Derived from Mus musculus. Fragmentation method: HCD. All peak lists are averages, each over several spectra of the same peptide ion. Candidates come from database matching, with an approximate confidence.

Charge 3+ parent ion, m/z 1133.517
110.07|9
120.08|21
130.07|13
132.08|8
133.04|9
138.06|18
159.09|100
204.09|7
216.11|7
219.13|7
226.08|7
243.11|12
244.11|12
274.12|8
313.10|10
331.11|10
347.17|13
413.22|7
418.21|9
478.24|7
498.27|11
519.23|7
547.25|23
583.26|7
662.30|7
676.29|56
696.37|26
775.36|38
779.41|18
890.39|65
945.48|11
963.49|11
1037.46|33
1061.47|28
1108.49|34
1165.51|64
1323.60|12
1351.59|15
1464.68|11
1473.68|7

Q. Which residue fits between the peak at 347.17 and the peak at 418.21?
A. The step is 71.04; alanine (A) has residue mass 71.04 and matches it.

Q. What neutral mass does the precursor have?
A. (m/z − 1.00728) × 3 = 3397.529 Da.

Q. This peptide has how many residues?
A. A total of 30 residues.

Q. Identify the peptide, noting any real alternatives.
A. (+144.10)-SDAEEVDFAGWLC(+57.02)STIGLNQPST(+79.97)PTHAASI
Confidence: 0.95

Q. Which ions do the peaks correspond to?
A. 219.13 = y_2, 498.27 = y_5, 696.37 = y_7, 1061.47 = y_10, 1473.68 = y_14, 347.17 = b_2, 418.21 = b_3, 547.25 = b_4, 676.29 = b_5, 775.36 = b_6, 890.39 = b_7, 1037.46 = b_8, 1108.49 = b_9, 1165.51 = b_10, 1351.59 = b_11, 1464.68 = b_12, 779.41 = y_8-98, 963.49 = y_10-98, 1323.60 = a_11, 216.11 = int GW-28, 243.11 = int NQ, 244.11 = int GW, 274.12 = int LC(+57.02), 413.22 = int GLNQ, 478.24 = int PTHAA, 110.07 = immonium H, 120.08 = immonium F, 133.04 = immonium C(cam), 159.09 = immonium W

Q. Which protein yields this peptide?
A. Dual specificity mitogen-activated protein kinase kinase 1 (Map2k1, P31938), residues 364 to 393.

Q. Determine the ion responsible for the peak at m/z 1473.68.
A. m/z 1473.68: y_14, the last 14 residues (GLNQPSTPTHAASI), charge 1+.